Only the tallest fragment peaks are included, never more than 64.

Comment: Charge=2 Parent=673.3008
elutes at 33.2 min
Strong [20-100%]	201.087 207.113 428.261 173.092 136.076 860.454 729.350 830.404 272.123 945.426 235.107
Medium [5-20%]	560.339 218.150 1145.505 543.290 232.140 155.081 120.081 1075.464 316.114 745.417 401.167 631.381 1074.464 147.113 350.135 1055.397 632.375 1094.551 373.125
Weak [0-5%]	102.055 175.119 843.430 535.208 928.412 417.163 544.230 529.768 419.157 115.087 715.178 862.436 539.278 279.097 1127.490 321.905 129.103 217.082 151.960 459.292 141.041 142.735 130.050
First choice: AEAEDTGEDPVGR
Probability correct: 90%
Mods: none
Elemental formula: C53H84N16O25
Theoretical neutral mass: 1344.5794 Da
Precursor error: +5.7 ppm
Intensity explained: 53%
Bond coverage: 9 of 12
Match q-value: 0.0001
Protein match: Multimerin-2 (MMRN2, F7H4X6)
Protein positions: 43-55
Observed mass: 1344.587 Da
Fragment annotation:
  102.055 Imm-E
  173.092 a(2)
  175.119 y(1)
  201.087 b(2)
  217.082 int. DT
  232.140 y(2)
  272.123 b(3)
  316.114 int. AED
  401.167 b(4)
  417.163 int. AEDT
  428.261 y(4)
  543.290 y(5)
  729.350 y(7)
  830.404 y(8)
  945.426 y(9)
  1074.464 y(10)
  1127.490 y(11)-H2O
  1145.505 y(11)

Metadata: Sample species: Macaca mulatta. Sample details: material: cerebrospinal fluid. Proteolysis: trypsin. Instrument and fragmentation method: Q Exactive, HCD.